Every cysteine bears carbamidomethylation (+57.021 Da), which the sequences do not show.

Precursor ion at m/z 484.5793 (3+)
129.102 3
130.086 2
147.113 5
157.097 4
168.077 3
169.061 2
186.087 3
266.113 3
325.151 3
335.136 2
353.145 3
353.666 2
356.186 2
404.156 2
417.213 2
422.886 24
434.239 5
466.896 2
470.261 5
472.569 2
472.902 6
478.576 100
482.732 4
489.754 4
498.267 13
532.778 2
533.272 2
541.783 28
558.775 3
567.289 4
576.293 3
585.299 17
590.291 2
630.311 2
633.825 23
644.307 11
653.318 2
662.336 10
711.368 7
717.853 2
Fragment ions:
ion	m/z
y1	147.113
y4	470.261
y7	711.368
y7^2	356.186
y8^2	434.239
y9^2	498.267
y10^2	541.783
y11^2	585.299
y12^2	633.825
y12^3	422.886
y13^2	662.336
b2	186.087
b13^2	653.318
y1-H2O	129.102
y1-NH3	130.086
y9-NH3^2	489.754
y10-H2O^2	532.778
y10-NH3^2	533.272
y11-H2O^2	576.293
b2-H2O	168.077
b2-NH3	169.061
b3-NH3	266.113
b4-NH3	353.145
b10-H2O^2	482.732
b13-H2O^2	644.307
p-H2O^3	478.576
Peptide call: QGPSSQRPGSPPEK - confident
Precursor mass error: -0.3 ppm | Neutral mass: 1450.716 Da | Order not fixed by the main ion series: P8-S10, P11-E13

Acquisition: Sample conditions: run type: standard. Fragmentation type: HCD. Material: synthetic peptides.